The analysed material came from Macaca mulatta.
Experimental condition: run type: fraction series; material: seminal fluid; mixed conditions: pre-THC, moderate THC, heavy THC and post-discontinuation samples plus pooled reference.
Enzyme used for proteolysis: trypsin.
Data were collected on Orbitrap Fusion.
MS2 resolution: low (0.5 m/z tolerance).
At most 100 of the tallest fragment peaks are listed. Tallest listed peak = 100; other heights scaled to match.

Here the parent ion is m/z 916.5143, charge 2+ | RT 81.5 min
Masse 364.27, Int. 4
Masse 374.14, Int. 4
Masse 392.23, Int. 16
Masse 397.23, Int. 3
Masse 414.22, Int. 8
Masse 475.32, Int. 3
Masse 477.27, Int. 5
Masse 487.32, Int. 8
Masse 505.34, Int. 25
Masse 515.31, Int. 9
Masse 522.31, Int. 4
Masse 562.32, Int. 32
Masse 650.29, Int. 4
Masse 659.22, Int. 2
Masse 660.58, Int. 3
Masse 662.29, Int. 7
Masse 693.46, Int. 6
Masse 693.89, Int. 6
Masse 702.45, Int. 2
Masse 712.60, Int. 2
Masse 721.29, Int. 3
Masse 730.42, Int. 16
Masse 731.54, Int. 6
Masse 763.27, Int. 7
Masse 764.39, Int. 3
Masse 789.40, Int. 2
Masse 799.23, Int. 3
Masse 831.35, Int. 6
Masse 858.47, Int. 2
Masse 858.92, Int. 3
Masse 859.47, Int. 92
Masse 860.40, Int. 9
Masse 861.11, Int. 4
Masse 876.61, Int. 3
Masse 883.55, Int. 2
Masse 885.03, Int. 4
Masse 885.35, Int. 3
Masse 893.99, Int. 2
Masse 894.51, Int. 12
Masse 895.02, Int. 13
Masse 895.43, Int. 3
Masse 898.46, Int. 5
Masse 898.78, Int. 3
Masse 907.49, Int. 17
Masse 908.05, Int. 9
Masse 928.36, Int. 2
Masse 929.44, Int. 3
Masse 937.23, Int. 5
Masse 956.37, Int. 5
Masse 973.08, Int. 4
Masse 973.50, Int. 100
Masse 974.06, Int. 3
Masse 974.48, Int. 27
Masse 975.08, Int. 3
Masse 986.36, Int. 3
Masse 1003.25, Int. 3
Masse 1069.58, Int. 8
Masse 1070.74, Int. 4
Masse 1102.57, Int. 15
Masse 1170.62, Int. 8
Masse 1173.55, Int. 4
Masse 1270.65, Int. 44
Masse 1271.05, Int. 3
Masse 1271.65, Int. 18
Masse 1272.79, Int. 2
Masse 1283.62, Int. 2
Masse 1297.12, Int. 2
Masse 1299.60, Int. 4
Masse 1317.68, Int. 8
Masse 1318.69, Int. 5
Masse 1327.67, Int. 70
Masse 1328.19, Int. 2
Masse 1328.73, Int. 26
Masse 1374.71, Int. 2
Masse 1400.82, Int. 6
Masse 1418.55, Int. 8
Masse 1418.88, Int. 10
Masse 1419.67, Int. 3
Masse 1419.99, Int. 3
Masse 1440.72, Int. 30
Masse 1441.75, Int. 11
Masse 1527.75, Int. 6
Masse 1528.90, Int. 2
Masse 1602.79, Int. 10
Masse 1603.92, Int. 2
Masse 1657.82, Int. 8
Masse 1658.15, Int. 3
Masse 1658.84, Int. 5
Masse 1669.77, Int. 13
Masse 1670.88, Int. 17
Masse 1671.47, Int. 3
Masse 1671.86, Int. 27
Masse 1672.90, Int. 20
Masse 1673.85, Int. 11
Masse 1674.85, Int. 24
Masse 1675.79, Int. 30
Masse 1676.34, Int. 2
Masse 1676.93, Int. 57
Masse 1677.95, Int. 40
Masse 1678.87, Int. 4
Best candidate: (tmtpro)-SLGPAEPLTFTPAAR - 99%
Mods: a TMTpro tag on the N-terminus | Explained intensity: 53% | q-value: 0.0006 | Observed mass: 1831.014 Da | Order taken from the database: P12-A14
Labelled peaks: a1 = 364.27; b1 = 392.23; y4-NH3 = 397.23; y4 = 414.22; a2 = 477.27; b2-H2O = 487.32; b2 = 505.34; y5 = 515.31; b3 = 562.32; y6 = 662.29; a5 = 702.45; b5 = 730.42; b5 iso1 = 731.54; y8-H2O = 858.47; b6 = 859.47; b6 iso1 = 860.40; y8 = 876.61; parent-H2O++ = 907.49; y9 = 973.50; b8 = 1069.58; b8 iso1 = 1070.74; y10 = 1102.57; b9 = 1170.62; y11 = 1173.55; y12 = 1270.65; b10 = 1317.68; b10 iso1 = 1318.69; y13 = 1327.67; b11-H2O = 1400.82; b11 = 1418.88; y14 = 1440.72; y14 iso1 = 1441.75; b14 = 1657.82